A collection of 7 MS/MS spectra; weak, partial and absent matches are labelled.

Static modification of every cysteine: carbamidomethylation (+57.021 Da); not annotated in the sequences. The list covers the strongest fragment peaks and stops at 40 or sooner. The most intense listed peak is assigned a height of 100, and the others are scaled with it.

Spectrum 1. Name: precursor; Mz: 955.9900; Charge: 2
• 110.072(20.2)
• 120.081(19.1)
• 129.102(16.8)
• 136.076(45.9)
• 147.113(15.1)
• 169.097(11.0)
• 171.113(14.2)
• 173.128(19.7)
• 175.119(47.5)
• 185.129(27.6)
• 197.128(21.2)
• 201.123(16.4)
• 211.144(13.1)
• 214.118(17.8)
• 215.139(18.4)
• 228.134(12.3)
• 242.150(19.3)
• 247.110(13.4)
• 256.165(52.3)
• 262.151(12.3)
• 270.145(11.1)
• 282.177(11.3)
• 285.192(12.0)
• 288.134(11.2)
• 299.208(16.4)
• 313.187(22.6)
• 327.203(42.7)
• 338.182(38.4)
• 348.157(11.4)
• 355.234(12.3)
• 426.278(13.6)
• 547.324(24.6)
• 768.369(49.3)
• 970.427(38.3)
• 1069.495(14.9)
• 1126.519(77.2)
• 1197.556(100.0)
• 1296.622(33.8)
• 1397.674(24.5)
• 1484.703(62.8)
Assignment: LAAAVSTVAGVSDMVAEYR selected as M+1
Confidence: 99%
Modifications: none | Explained intensity: 75% | Bond coverage: 13 of 18 | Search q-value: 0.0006 | Observed mass: 1909.965 Da (M+1 peak)
Labelled peaks:
• 110.072(20.2) ?
• 120.081(19.1) ?
• 129.102(16.8) ?
• 136.076(45.9) imm. Y
• 147.113(15.1) ?
• 169.097(11.0) ?
• 171.113(14.2) internal-AV
• 173.128(19.7) internal-TV-CO
• 175.119(47.5) y1
• 185.129(27.6) b2
• 197.128(21.2) ?
• 201.123(16.4) internal-TV
• 211.144(13.1) ?
• 214.118(17.8) internal-AAA
• 215.139(18.4) ?
• 228.134(12.3) internal-VAG
• 242.150(19.3) internal-AAV
• 247.110(13.4) ?
• 256.165(52.3) b3
• 262.151(12.3) ?
• 270.145(11.1) ?
• 282.177(11.3) ?
• 285.192(12.0) ?
• 288.134(11.2) ?
• 299.208(16.4) a4
• 313.187(22.6) internal-AAAV
• 327.203(42.7) b4
• 338.182(38.4) y2
• 348.157(11.4) ?
• 355.234(12.3) ?
• 426.278(13.6) ?
• 547.324(24.6) ?
• 768.369(49.3) y6
• 970.427(38.3) y8
• 1069.495(14.9) y9
• 1126.519(77.2) y10
• 1197.556(100.0) y11
• 1296.622(33.8) y12
• 1397.674(24.5) y13
• 1484.703(62.8) y14

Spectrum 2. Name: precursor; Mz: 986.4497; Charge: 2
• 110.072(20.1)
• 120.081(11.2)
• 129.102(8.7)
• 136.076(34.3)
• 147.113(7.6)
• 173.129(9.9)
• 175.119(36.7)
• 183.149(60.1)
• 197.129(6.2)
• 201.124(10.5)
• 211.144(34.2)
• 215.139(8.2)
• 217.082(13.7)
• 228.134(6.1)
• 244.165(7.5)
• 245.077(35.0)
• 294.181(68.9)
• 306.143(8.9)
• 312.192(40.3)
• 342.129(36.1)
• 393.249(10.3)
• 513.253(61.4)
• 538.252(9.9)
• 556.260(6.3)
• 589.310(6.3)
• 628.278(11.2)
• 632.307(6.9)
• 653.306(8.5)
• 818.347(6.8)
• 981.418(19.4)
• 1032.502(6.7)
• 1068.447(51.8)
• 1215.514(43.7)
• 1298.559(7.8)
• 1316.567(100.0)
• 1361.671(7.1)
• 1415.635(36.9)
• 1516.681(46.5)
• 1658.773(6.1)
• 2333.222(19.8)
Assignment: ASGDQSNNTSELLSFM[+15.9949]PR selected as M+2
Confidence: 25%
Could also be: DETRCDVSTDAENKTTK selected as M+2 (5%)
Another sequence also explains some of the peaks.
Observed mass: 1970.885 Da (M+2 peak)
Labelled peaks for the first candidate:
• 110.072(20.1) ?
• 120.081(11.2) imm. F
• 129.102(8.7) ?
• 136.076(34.3) ?
• 147.113(7.6) ?
• 173.129(9.9) ?
• 175.119(36.7) y1
• 183.149(60.1) ?
• 197.129(6.2) ?
• 201.124(10.5) ?
• 211.144(34.2) ?
• 215.139(8.2) ?
• 217.082(13.7) ?
• 228.134(6.1) ?
• 244.165(7.5) ?
• 245.077(35.0) ?
• 294.181(68.9) ?
• 306.143(8.9) ?
• 312.192(40.3) ?
• 342.129(36.1) ?
• 393.249(10.3) ?
• 513.253(61.4) ?
• 538.252(9.9) ?
• 556.260(6.3) ?
• 589.310(6.3) y5-CH4SO
• 628.278(11.2) ?
• 632.307(6.9) ?
• 653.306(8.5) y5
• 818.347(6.8) ?
• 981.418(19.4) ?
• 1032.502(6.7) ?
• 1068.447(51.8) ?
• 1215.514(43.7) ?
• 1298.559(7.8) ?
• 1316.567(100.0) ?
• 1361.671(7.1) ?
• 1415.635(36.9) ?
• 1516.681(46.5) ?
• 1658.773(6.1) ?
• 2333.222(19.8) ?

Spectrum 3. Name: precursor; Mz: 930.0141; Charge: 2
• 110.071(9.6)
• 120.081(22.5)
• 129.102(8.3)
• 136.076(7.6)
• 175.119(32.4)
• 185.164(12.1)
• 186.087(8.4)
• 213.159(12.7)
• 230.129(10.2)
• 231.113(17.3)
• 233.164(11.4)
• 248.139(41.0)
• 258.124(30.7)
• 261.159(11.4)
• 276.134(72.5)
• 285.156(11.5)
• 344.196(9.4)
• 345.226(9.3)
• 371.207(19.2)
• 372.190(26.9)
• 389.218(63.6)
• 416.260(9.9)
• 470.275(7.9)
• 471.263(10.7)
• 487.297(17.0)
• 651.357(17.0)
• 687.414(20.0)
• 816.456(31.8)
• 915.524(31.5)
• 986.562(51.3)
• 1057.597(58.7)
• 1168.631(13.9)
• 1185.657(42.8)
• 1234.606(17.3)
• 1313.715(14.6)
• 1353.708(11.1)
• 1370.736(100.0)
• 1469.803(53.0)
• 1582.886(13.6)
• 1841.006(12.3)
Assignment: QFIVGQQAAVETVAAAVR selected as M+1
Confidence: 99%
Modifications: none | Explained intensity: 89% | Bond coverage: 14 of 17 | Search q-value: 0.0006 | Observed mass: 1858.014 Da (M+1 peak)
Labelled peaks:
• 110.071(9.6) ?
• 120.081(22.5) imm. F
• 129.102(8.3) ?
• 136.076(7.6) ?
• 175.119(32.4) y1
• 185.164(12.1) internal-IV-CO
• 186.087(8.4) internal-GQ
• 213.159(12.7) internal-IV
• 230.129(10.2) ?
• 231.113(17.3) ?
• 233.164(11.4) internal-FI-CO
• 248.139(41.0) a2
• 258.124(30.7) b2-H2O
• 261.159(11.4) internal-FI
• 276.134(72.5) b2
• 285.156(11.5) internal-VGQ
• 344.196(9.4) ?
• 345.226(9.3) y3
• 371.207(19.2) b3-H2O
• 372.190(26.9) b3-NH3
• 389.218(63.6) b3
• 416.260(9.9) y4
• 470.275(7.9) b4-H2O
• 471.263(10.7) b4-NH3
• 487.297(17.0) y5
• 651.357(17.0) ?
• 687.414(20.0) y7
• 816.456(31.8) y8
• 915.524(31.5) y9
• 986.562(51.3) y10
• 1057.597(58.7) y11
• 1168.631(13.9) y12-NH3
• 1185.657(42.8) y12
• 1234.606(17.3) ?
• 1313.715(14.6) y13
• 1353.708(11.1) b13-H2O
• 1370.736(100.0) y14
• 1469.803(53.0) y15
• 1582.886(13.6) y16
• 1841.006(12.3) ?

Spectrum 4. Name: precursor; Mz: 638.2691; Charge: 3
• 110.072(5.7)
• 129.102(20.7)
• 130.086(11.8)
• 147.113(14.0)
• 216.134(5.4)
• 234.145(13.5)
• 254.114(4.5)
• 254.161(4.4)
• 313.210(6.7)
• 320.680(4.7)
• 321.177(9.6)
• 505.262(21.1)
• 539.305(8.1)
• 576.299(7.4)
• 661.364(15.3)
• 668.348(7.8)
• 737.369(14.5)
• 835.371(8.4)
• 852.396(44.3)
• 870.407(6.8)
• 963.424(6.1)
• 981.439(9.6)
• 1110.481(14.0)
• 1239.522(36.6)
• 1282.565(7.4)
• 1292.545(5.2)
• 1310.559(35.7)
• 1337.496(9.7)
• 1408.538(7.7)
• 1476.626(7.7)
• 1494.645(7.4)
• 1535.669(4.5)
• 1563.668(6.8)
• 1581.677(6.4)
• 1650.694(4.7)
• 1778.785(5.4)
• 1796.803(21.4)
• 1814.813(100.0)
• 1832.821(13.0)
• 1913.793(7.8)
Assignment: RRPEES[+79.9663]DEEEAPSSSK
Confidence: 95%
Modifications: phosphorylation on S6 | Error: +0.4 ppm | Explained intensity: 58% | Bond coverage: 9 of 15 | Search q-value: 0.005 | Observed mass: 1911.785 Da
Labelled peaks:
• 110.072(5.7) ?
• 129.102(20.7) y1-H2O
• 130.086(11.8) y1-NH3
• 147.113(14.0) y1
• 216.134(5.4) y2-H2O
• 234.145(13.5) y2
• 254.114(4.5) ?
• 254.161(4.4) internal-RP
• 313.210(6.7) b2
• 320.680(4.7) ?
• 321.177(9.6) y3
• 505.262(21.1) y5
• 539.305(8.1) b4
• 576.299(7.4) y6
• 661.364(15.3) ?
• 668.348(7.8) b5
• 737.369(14.5) b6-H3PO4
• 835.371(8.4) ?
• 852.396(44.3) b7-H3PO4
• 870.407(6.8) ?
• 963.424(6.1) y9
• 981.439(9.6) b8-H3PO4
• 1110.481(14.0) b9-H3PO4
• 1239.522(36.6) b10-H3PO4
• 1282.565(7.4) ?
• 1292.545(5.2) ?
• 1310.559(35.7) b11-H3PO4
• 1337.496(9.7) b10
• 1408.538(7.7) b11
• 1476.626(7.7) ?
• 1494.645(7.4) b13-H3PO4
• 1535.669(4.5) ?
• 1563.668(6.8) ?
• 1581.677(6.4) b14-H3PO4
• 1650.694(4.7) ?
• 1778.785(5.4) ?
• 1796.803(21.4) ?
• 1814.813(100.0) ?
• 1832.821(13.0) ?
• 1913.793(7.8) ?

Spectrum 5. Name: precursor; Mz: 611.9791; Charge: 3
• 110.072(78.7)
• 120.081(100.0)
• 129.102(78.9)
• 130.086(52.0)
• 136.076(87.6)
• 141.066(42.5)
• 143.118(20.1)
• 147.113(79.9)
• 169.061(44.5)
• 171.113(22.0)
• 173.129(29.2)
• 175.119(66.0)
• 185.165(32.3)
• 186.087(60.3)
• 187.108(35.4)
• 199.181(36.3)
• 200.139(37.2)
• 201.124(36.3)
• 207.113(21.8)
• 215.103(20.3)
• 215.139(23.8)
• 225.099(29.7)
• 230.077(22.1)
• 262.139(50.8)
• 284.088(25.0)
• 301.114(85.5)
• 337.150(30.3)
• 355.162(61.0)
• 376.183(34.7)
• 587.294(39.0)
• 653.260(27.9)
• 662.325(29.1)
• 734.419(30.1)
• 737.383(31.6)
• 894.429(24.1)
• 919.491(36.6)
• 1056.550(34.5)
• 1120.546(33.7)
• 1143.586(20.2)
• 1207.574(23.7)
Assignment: ANDVILSHM[+15.9949]VTFLNDK selected as M+1
Confidence: 95%
Modifications: oxidation on M9 | Explained intensity: 62% | Bond coverage: 8 of 15 | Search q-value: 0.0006 | Observed mass: 1832.915 Da (M+1 peak)
Labelled peaks:
• 110.072(78.7) imm. H
• 120.081(100.0) imm. F
• 129.102(78.9) y1-H2O
• 130.086(52.0) y1-NH3
• 136.076(87.6) ?
• 141.066(42.5) ?
• 143.118(20.1) ?
• 147.113(79.9) y1
• 169.061(44.5) b2-NH3
• 171.113(22.0) ?
• 173.129(29.2) internal-LS-CO
• 175.119(66.0) ?
• 185.165(32.3) ?
• 186.087(60.3) b2
• 187.108(35.4) internal-DV-CO
• 199.181(36.3) ?
• 200.139(37.2) ?
• 201.124(36.3) internal-LS
• 207.113(21.8) ?
• 215.103(20.3) internal-DV
• 215.139(23.8) ?
• 225.099(29.7) internal-SH
• 230.077(22.1) internal-ND
• 262.139(50.8) y2
• 284.088(25.0) b3-NH3
• 301.114(85.5) b3
• 337.150(30.3) ?
• 355.162(61.0) ?
• 376.183(34.7) y3
• 587.294(39.0) ?
• 653.260(27.9) ?
• 662.325(29.1) ?
• 734.419(30.1) ?
• 737.383(31.6) y6
• 894.429(24.1) ?
• 919.491(36.6) y8-CH4SO
• 1056.550(34.5) y9-CH4SO
• 1120.546(33.7) y9
• 1143.586(20.2) y10-CH4SO
• 1207.574(23.7) y10

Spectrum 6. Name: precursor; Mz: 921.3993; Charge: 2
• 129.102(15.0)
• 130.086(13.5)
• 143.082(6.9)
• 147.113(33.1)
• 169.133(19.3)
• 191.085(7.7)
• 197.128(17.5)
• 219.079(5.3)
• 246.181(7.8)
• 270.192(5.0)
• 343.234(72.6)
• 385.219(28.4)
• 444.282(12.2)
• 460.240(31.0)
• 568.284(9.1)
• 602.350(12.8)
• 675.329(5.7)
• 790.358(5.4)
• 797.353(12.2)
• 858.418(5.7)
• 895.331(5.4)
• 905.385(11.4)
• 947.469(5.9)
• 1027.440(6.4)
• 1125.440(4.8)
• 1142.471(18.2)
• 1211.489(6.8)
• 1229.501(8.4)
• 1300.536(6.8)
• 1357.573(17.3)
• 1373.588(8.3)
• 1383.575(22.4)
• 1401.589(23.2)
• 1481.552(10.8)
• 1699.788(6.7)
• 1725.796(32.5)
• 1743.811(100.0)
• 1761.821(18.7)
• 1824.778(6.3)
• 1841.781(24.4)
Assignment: SMNSNDSSLN[+0.9840]DSQPSEK selected as M+1
Confidence: 45%
Could also be: SMNSNDSSLNDSQPSEK selected as M+2 (40%)
Either deamidation, or the instrument picked a heavier isotope.
Observed mass: 1840.784 Da (M+1 peak)
Labelled peaks for the first candidate:
• 129.102(15.0) y1-H2O
• 130.086(13.5) y1-NH3
• 143.082(6.9) ?
• 147.113(33.1) y1
• 169.133(19.3) ?
• 191.085(7.7) a2
• 197.128(17.5) ?
• 219.079(5.3) b2
• 246.181(7.8) ?
• 270.192(5.0) ?
• 343.234(72.6) ?
• 385.219(28.4) ?
• 444.282(12.2) ?
• 460.240(31.0) y4
• 568.284(9.1) ?
• 602.350(12.8) ?
• 675.329(5.7) y6
• 790.358(5.4) y7
• 797.353(12.2) ?
• 858.418(5.7) ?
• 895.331(5.4) ?
• 905.385(11.4) y8
• 947.469(5.9) ?
• 1027.440(6.4) ?
• 1125.440(4.8) ?
• 1142.471(18.2) ?
• 1211.489(6.8) ?
• 1229.501(8.4) ?
• 1300.536(6.8) ?
• 1357.573(17.3) ?
• 1373.588(8.3) ?
• 1383.575(22.4) ?
• 1401.589(23.2) ?
• 1481.552(10.8) ?
• 1699.788(6.7) ?
• 1725.796(32.5) ?
• 1743.811(100.0) ?
• 1761.821(18.7) ?
• 1824.778(6.3) ?
• 1841.781(24.4) ?

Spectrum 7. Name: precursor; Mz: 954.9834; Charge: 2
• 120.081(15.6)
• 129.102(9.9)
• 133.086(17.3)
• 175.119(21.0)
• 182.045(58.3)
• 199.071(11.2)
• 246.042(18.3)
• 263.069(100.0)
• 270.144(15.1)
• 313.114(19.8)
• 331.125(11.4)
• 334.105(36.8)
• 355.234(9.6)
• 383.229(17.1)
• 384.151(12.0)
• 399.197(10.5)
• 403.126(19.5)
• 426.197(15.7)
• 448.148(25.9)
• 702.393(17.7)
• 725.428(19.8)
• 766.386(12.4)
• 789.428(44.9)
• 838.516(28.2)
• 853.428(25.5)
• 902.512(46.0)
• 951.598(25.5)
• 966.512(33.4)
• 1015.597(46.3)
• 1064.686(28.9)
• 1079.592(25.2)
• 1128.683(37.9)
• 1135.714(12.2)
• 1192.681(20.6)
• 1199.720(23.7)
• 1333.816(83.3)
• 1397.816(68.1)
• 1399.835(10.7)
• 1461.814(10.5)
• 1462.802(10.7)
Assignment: DM[+15.9949]ANPTALLLSAIM[+31.9898]MLR
Confidence: 50%
Could also be: DM[+15.9949]ANPTALLLSAIMM[+31.9898]LR (35%)
These differ only in where the modification sits.
Observed mass: 1907.952 Da
Labelled peaks for the first candidate:
• 120.081(15.6) ?
• 129.102(9.9) ?
• 133.086(17.3) ?
• 175.119(21.0) y1
• 182.045(58.3) ?
• 199.071(11.2) b2-CH4SO
• 246.042(18.3) ?
• 263.069(100.0) b2
• 270.144(15.1) internal-PTA
• 313.114(19.8) ?
• 331.125(11.4) ?
• 334.105(36.8) b3
• 355.234(9.6) ?
• 383.229(17.1) internal-PTAL
• 384.151(12.0) b4-CH4SO
• 399.197(10.5) ?
• 403.126(19.5) ?
• 426.197(15.7) ?
• 448.148(25.9) b4
• 702.393(17.7) ?
• 725.428(19.8) ?
• 766.386(12.4) y6
• 789.428(44.9) ?
• 838.516(28.2) ?
• 853.428(25.5) y7
• 902.512(46.0) ?
• 951.598(25.5) ?
• 966.512(33.4) y8
• 1015.597(46.3) ?
• 1064.686(28.9) ?
• 1079.592(25.2) y9
• 1128.683(37.9) ?
• 1135.714(12.2) ?
• 1192.681(20.6) y10
• 1199.720(23.7) ?
• 1333.816(83.3) ?
• 1397.816(68.1) ?
• 1399.835(10.7) ?
• 1461.814(10.5) y13
• 1462.802(10.7) ?

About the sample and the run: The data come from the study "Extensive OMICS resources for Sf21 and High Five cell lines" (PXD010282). The study's record names Spodoptera frugiperda and Trichoplusia ni. Proteins were cut into peptides with trypsin. Fragments with a clear isotope pattern were recalculated as singly charged ions.